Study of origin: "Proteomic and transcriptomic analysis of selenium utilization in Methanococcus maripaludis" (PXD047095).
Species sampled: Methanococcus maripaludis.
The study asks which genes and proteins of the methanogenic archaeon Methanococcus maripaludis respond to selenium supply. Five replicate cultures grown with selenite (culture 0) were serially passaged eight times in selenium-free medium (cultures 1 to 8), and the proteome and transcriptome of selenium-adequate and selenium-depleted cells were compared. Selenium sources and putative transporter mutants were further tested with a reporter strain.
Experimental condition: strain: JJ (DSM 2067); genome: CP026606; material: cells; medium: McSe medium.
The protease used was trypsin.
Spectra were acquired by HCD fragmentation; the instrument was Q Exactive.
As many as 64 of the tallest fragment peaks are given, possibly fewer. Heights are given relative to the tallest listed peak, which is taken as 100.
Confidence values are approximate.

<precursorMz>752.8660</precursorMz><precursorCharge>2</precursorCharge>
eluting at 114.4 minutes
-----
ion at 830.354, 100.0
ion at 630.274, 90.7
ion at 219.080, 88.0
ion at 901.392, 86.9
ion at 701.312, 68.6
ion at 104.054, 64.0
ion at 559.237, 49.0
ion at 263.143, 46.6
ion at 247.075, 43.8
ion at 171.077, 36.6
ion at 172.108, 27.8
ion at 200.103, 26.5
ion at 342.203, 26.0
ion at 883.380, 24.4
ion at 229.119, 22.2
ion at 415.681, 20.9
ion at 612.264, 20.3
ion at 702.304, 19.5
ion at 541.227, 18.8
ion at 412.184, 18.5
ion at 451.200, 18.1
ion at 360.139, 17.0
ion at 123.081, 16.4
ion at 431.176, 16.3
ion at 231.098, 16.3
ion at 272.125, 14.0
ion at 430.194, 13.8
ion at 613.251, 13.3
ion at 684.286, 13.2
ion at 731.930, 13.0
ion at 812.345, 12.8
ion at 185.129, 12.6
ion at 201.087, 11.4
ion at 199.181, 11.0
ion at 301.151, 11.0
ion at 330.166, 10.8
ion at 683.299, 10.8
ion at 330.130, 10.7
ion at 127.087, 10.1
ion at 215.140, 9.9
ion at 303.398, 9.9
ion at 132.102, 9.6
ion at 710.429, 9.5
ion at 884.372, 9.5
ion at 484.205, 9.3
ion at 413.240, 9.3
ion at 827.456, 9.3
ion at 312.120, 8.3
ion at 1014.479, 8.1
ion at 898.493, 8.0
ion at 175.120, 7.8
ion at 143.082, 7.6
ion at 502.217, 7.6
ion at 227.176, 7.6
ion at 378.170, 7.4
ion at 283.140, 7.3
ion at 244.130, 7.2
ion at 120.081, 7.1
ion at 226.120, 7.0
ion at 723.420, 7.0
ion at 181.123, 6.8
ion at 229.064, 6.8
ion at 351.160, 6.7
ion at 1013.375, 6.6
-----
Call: [+57.0215]-AATEEAAEALIDML
Match confidence: 0.35
Other candidates: AATE[+57.0215]EAAEALIDML [0.30]
The fragments leave the site open.
Precursor neutral mass: 1503.717 Da
Annotation for the first candidate:
104.054  immonium M
132.102  y1
143.082  int(AA)
172.108  a2
185.129  int(AL)
199.181  int(LI-CO)
200.103  b2
201.087  int(EA)
219.080  int(DM-CO)
227.176  int(LI)
229.119  int(ID)
231.098  int(TE)
247.075  int(DM)
263.143  y2
272.125  int(EAA)
283.140  b3-H2O
301.151  b3
312.120  int(EEA-H2O)
330.130  int(EEA)
342.203  int(LID)
360.139  int(TEE)
378.170  y3
412.184  b4-H2O
413.240  int(ALID)
430.194  b4
431.176  int(ATEE)
541.227  b5-H2O
559.237  b5
612.264  b6-H2O
630.274  b6
683.299  b7-H2O
701.312  b7
812.345  b8-H2O
830.354  b8
883.380  b9-H2O
901.392  b9
1014.479  b10